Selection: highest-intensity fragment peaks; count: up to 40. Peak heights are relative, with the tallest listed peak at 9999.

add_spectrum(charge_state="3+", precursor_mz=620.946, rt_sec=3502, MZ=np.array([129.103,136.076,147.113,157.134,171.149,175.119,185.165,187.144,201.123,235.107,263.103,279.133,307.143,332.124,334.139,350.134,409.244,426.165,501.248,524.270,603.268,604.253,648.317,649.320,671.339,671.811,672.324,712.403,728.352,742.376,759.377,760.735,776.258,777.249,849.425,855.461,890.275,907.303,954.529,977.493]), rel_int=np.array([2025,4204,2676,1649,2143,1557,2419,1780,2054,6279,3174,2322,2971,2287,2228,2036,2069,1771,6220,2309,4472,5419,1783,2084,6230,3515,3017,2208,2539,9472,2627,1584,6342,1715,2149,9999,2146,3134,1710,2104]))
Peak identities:
y7: 855.461
y6: 742.376
b8: 776.258
internal FD-CO: 235.107
y5: 671.339
immonium Y: 136.076
internal FD: 263.103
b9: 907.303
y1: 147.113
y4: 524.270
internal AFD: 334.139
b9-NH3: 890.275
y3: 409.244
y1-H2O: 129.103
internal FDY: 426.165
y8: 954.529
Putative peptide: NSGC(+57.02)QGGDMVLAFDYVK (0.99)
Modified residues: carbamidomethylation on C4
Molecular formula: C79H121N21O27S2
Theoretical neutral mass: 1859.8182 Da
Neutral mass: 1859.816 Da
Residues the ladder does not order: N1-D8, Y15-V16

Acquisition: Organism(s): Psylliodes chrysocephalus. Recorded for this sample: material: whole body, adult females (pool of 4). For digestion, trypsin was used. MS/MS on Q Exactive, fragmentation by HCD.